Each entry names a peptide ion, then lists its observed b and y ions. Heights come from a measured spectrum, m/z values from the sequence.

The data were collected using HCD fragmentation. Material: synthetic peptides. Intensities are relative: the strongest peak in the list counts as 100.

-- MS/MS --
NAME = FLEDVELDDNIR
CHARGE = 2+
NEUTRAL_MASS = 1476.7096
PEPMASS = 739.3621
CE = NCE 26
#mass/charge,relative abundance,ion
874.427,100,y7
1217.564,70,y10
261.160,58,b2
745.384,56,y6
1088.522,50,y9
632.300,40,y5
973.495,32,y8
505.229,29,b4
390.202,15,b3
517.273,15,y4
604.298,14,b5
402.246,9,y3
733.340,8,b6
175.119,6,y1
609.286,5,y10(2+)
665.828,4,y11(2+)
288.203,3,y2
846.424,3,b7
1330.649,3,y11

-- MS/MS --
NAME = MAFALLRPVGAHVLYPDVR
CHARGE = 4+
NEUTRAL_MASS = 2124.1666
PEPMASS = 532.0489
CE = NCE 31
#mass/charge,relative abundance,ion
274.187,100,y2
762.414,45,y6
649.330,31,y5
641.704,30,y17(3+)
665.383,30,y18(3+)
861.483,28,y7
203.085,26,b2
486.267,20,y4
592.681,10,y16(3+)
175.119,8,y1
888.518,7,y16(2+)
350.153,6,b3
499.775,5,y8(2+)
569.002,4,y15(3+)
632.853,4,b12(2+)
661.864,4,y12(2+)
796.457,4,y14(2+)
852.999,4,y15(2+)
1127.639,4,b11
531.307,3,y14(3+)
422.238,2,b12(3+)
534.274,2,b5
682.387,2,b13(2+)
739.915,2,y13(2+)
999.581,1,b9

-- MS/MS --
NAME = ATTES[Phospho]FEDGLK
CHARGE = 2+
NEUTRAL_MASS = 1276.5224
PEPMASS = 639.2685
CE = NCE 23
#mass/charge,relative abundance,ion
553.226,100,y9(2+)
1105.445,49,y9
875.355,38,y7
173.092,31,b2
603.750,31,y10(2+)
147.113,21,y1
1004.397,20,y8
317.218,15,y3
561.288,12,y5
708.356,12,y6
432.245,10,y4
502.702,8,y8(2+)
403.182,6,b4
260.197,5,y2

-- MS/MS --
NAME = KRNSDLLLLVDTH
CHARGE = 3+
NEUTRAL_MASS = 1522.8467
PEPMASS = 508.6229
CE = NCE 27
#mass/charge,relative abundance,ion
414.240,100,b7(2+)
584.304,94,y5
470.782,83,b8(2+)
471.220,69,y4
697.388,68,y6
714.389,42,b6
827.473,42,b7
156.077,41,y1
357.698,40,b6(2+)
257.124,39,y2
372.151,27,y3
527.324,22,b9(2+)
698.383,19,y12(2+)
940.557,18,b8
601.305,15,b5
301.156,13,b5(2+)
349.198,13,y6(2+)
292.656,11,y5(2+)
634.372,9,b11(2+)
810.472,8,y7

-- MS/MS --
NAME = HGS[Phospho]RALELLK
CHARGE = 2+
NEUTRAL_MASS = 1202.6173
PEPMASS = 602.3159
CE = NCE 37
#mass/charge,relative abundance,ion
147.113,100,y1
416.179,92,b7(2+)
260.197,55,y2
195.088,33,b2
831.351,27,b7
472.721,26,b8(2+)
373.281,18,y3
351.658,13,b6(2+)
944.435,11,b8
842.546,8,y7
502.324,6,y4
295.116,5,b5(2+)
702.308,4,b6

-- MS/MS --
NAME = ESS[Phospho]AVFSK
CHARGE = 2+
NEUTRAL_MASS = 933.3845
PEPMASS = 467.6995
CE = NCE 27
#mass/charge,relative abundance,ion
381.213,100,y3
480.282,48,y4
234.145,47,y2
147.113,21,y1
551.319,13,y5
718.317,8,y6
217.082,4,b2
805.349,2,y7
240.644,1,y4(2+)
403.178,1,y7(2+)

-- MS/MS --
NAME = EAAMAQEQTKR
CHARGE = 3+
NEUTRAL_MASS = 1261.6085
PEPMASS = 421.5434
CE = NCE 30
#mass/charge,relative abundance,ion
430.733,100,y7(2+)
496.253,38,y8(2+)
661.363,36,y5
531.772,18,y9(2+)
395.214,17,y6(2+)
860.458,15,y7
175.119,13,y1
789.421,12,y6
532.320,11,y4
404.262,10,y3
201.087,5,b2
303.214,4,y2
331.185,4,y5(2+)
567.290,3,y10(2+)
272.124,2,b3

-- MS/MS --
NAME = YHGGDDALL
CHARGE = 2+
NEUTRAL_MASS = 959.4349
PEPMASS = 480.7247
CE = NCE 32
#mass/charge,relative abundance,ion
716.263,100,b7
132.102,53,y1
645.226,26,b6
301.130,23,b2
829.348,20,b8
245.186,9,y2
530.199,5,b5
358.151,3,b3
323.117,2,b6(2+)

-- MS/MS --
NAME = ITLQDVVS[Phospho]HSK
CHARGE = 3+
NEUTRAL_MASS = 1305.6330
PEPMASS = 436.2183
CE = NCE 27
#mass/charge,relative abundance,ion
215.139,100,b2
597.282,77,y10(2+)
546.758,54,y9(2+)
851.366,48,y7
538.202,27,y4
147.113,26,y1
571.309,22,b5
637.271,21,y5
490.216,15,y8(2+)
234.145,14,y2
736.339,11,y6
371.204,7,y3
426.187,6,y7(2+)
979.424,6,y8
368.673,5,y6(2+)